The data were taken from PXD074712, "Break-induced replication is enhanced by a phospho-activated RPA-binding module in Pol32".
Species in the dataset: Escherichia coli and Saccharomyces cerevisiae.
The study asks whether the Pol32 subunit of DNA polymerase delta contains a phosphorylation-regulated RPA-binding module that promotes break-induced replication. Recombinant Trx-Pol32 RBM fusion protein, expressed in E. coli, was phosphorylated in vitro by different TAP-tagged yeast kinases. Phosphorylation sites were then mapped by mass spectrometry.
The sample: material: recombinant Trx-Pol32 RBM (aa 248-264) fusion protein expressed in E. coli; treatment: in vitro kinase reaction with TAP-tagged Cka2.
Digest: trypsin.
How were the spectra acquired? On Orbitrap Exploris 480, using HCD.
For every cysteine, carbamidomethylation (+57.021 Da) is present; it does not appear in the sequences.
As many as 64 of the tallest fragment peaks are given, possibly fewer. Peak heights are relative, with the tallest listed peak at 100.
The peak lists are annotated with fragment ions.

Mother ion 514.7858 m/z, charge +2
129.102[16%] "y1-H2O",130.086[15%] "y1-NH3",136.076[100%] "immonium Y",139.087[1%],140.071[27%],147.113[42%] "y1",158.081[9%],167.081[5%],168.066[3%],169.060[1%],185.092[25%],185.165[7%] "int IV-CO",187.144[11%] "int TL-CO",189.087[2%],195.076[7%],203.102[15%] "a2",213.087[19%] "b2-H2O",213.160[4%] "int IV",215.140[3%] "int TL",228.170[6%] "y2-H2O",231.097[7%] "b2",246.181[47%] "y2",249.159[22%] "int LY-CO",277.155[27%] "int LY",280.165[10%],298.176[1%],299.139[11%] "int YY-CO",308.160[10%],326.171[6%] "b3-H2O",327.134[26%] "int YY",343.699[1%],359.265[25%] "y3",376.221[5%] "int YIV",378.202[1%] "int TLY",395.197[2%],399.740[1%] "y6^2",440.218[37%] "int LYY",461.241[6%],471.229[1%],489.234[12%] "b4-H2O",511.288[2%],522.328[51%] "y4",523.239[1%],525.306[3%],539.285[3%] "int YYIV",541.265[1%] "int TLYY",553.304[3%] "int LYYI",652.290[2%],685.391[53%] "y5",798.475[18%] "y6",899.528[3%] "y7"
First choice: ETLYYIVK, probability 0.99
Mods: none; Elemental formula: C50H77N9O14; Calculated monoisotopic mass: 1027.5590 Da; Mass error: -1.9 ppm; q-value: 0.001; Protein match: cAMP-activated global transcriptional regulator CRP (crp, P0ACK0); Position in protein: 38-45; Observed mass: 1027.557 Da; Termini: one end was not made by the enzyme